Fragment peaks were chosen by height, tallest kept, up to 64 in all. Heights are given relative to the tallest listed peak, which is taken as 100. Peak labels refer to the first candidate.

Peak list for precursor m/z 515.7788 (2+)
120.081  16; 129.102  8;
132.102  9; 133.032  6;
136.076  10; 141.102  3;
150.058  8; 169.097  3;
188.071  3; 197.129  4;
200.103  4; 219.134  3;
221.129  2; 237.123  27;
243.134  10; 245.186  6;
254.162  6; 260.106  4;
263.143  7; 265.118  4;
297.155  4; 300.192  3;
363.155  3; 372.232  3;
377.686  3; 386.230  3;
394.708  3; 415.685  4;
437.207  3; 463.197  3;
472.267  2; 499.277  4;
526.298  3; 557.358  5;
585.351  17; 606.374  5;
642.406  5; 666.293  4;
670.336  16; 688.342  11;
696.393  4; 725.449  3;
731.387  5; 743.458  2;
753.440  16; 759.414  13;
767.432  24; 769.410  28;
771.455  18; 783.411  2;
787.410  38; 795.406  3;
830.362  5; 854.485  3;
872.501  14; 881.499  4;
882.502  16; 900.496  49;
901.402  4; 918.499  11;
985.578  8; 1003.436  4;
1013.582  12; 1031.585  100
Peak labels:
- b5, 585.35
- b7, 753.44
- F immonium, 120.08
- y1, 150.06
- b2, 254.16
- a5, 557.36
- b8, 881.50
- y2-H2O, 260.11
- a7, 725.45
- b4, 472.27
First choice: RPAFIPAQM
Confidence: fairly high
Monoisotopic mass: 1029.5430 Da; Mass error: +0.1 ppm; Bond coverage: 5 of 8; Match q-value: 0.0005; Taxon: Homo sapiens; Observed mass: 1029.543 Da

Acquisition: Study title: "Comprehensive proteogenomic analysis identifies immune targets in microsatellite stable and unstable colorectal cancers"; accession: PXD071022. The sample under study is from Homo sapiens. Sample details: material: primary tumor tissue (colon); clinical group: mucinous adenocarcinoma; extract: HLA class I peptides (W6/32 immunoprecipitation). The workflow contained no protease digestion step. These spectra were measured on Orbitrap Ascend.